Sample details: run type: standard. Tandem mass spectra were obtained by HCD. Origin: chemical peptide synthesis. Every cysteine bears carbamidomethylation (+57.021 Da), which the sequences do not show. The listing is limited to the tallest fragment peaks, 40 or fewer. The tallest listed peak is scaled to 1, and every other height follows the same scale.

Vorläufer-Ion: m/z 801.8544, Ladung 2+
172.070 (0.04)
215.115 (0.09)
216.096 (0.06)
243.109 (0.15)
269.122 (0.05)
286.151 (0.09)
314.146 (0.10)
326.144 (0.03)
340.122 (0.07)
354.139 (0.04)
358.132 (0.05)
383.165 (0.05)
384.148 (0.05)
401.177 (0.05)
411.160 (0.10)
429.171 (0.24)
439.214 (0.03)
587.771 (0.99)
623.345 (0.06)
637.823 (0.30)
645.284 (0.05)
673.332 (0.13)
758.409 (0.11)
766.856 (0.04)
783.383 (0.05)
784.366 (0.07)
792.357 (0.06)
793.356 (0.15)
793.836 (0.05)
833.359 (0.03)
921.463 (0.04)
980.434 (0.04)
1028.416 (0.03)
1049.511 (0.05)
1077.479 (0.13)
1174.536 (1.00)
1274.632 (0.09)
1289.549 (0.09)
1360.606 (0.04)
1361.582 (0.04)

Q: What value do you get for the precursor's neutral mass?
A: Subtract 1.00728 from the m/z and multiply the result by 2: 1601.694 Da.

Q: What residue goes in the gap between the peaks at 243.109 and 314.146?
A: The spacing comes out at 71.037. That corresponds to alanine (A), residue mass 71.037.

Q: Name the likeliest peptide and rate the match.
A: GGGAADPPFCPHYEK
Chance of being right: 0.99

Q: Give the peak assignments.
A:
439.214 y3
673.332 y5
833.359 y6
980.434 y7
1077.479 y8
1174.536 y9
587.771 y9^2
1289.549 y10
645.284 y10^2
1360.606 y11
172.070 b3
243.109 b4
314.146 b5
429.171 b6
411.160 b6-18
215.115 a4
286.151 a5
401.177 a6

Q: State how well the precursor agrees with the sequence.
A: The deviation from the calculated m/z of 801.8539 is +0.6 ppm.